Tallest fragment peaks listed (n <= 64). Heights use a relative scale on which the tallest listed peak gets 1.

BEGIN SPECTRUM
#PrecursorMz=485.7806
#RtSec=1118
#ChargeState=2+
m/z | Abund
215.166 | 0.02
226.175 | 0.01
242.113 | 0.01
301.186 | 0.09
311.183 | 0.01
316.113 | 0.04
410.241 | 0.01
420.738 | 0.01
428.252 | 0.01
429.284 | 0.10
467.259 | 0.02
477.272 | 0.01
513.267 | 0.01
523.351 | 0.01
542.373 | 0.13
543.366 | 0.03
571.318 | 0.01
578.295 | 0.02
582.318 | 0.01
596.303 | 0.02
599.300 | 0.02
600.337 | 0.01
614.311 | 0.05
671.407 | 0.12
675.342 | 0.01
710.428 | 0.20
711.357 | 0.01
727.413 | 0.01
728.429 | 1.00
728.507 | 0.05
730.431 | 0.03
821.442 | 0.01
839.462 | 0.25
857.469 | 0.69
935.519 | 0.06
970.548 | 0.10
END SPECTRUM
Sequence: LEGELKGPK [firm, 99%]
Modified residues: none | Molecular formula: C43H75N11O14 | Calculated mass: 969.5495 Da | Error: -2.9 ppm | Explained intensity: 82% | Backbone bonds with an ion: 6 of 8 | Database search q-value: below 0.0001 | Taxon: Homo sapiens
Peaks accounted for: {"728.429": "y7", "857.469": "y8", "839.462": "y8-H2O", "710.428": "y7-H2O", "542.373": "y5", "671.407": "y6", "429.284": "y4", "301.186": "y3", "316.113": "EGE internal", "428.252": "GELK internal", "477.272": "precursor-NH3++"}

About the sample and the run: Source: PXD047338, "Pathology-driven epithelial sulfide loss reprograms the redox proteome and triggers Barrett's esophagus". Sample origin: Homo sapiens. Biopsies lysed in HEN buffer with NBF-Cl; persulfidated proteins enriched (dimedone-based switch) or total proteome after methanol/chloroform precipitation; trypsin digestion, HLB desalting; nanoLC C18 gradient, timsTOF Pro 2 PASEF DDA; PEAKS Online. Recorded for this sample: material: esophageal biopsy. The enzyme used for digestion was trypsin. Measurements were performed with timsTOF Pro 2 as the instrument.